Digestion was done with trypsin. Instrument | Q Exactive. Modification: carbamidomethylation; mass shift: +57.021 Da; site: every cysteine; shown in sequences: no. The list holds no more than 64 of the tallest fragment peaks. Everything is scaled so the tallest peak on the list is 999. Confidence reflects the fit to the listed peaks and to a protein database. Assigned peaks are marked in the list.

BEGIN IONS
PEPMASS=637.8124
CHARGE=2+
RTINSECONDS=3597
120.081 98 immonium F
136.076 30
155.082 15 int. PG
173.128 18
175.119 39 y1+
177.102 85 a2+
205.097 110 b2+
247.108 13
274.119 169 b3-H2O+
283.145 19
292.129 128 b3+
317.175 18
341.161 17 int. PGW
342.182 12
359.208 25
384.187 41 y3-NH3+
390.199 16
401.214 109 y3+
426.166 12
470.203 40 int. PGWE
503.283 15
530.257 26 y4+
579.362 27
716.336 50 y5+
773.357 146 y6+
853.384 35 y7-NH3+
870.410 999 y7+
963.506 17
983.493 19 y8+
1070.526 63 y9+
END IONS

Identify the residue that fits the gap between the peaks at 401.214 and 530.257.
For a gap of 129.043, the match is glutamate (E), with residue mass 129.043.

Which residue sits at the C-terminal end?
R, arginine.

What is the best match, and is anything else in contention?
GFSLPGWEPER, probability 99%